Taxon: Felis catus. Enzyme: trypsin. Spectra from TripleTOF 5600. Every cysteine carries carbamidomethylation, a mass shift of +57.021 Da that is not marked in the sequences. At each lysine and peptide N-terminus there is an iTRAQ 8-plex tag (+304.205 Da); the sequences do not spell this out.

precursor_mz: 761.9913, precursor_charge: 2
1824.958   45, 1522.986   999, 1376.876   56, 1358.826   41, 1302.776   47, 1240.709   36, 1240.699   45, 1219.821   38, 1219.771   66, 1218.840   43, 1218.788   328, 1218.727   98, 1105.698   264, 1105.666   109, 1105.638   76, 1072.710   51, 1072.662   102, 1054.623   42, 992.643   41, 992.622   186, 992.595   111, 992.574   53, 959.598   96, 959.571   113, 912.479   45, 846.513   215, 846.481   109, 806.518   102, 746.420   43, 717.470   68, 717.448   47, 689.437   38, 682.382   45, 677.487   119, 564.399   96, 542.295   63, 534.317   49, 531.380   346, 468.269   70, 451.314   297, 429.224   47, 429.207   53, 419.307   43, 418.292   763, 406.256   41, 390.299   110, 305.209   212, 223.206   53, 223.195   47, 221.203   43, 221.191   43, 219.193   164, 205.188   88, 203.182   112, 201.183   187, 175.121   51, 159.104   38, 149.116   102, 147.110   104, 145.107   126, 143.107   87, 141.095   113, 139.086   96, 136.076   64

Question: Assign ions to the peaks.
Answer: 418.292 [b1]; 531.380 [b2]; 451.314 [y1]; 1105.698 [y6]; 846.513 [b4]; 305.209 [whole tag]; 677.487 [y3]; 992.595 [y5]; 390.299 [a1]; 806.518 [y4]; 1072.662 [b6]; 564.399 [y2]; 959.598 [b5]; 717.470 [b3]; 542.295 [internal-IWEL]

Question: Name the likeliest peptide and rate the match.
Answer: IIWELIK
Probability: 99%

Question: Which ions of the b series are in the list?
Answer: b1, b2, b3, b4, b5 and b6.

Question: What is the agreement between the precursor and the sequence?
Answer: The theoretical value, m/z 761.9945, yields a relative error of -4.2 ppm.